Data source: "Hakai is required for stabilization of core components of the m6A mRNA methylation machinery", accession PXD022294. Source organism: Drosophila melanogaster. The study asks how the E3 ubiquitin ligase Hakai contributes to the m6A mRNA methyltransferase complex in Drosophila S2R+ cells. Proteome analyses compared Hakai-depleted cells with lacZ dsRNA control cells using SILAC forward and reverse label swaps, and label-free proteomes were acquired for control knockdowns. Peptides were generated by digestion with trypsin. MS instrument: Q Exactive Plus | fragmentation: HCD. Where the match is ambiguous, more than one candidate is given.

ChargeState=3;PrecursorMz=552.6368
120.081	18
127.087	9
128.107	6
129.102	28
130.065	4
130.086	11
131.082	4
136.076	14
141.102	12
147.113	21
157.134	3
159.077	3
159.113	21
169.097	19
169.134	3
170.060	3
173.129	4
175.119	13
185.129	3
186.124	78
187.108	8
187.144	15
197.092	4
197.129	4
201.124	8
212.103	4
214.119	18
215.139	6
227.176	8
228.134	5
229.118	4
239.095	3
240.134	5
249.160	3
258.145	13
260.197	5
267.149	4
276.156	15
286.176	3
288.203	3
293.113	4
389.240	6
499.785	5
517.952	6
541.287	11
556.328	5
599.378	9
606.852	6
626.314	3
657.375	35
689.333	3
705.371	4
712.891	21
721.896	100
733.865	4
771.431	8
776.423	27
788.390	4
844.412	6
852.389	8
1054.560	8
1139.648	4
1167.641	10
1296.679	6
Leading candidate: NVETTIRNEPLIEK
Confidence: 0.99
Not ruled out: none
Modified residues: none | Monoisotopic mass: 1654.8890 Da | Mass error: -0.3 ppm | Species: Drosophila melanogaster
Ion assignments:
y1-H2O+: 129.102
y1-NH3+: 130.086
y1+: 147.113
a2+: 186.124
int(TI-CO): 187.144
b2-NH3+: 197.092
int(TI-H2O): 197.129
int(VE-CO): 201.124
b2+: 214.119
int(TI): 215.139
int(LI): 227.176
int(VE): 229.118
y2-H2O+: 258.145
y2+: 276.156
y3+: 389.240
y8++: 499.785
y9++: 556.328
y5+: 599.378
y10++: 606.852
y11++: 657.375
y12-H2O++: 712.891
y12++: 721.896
y13++: 771.431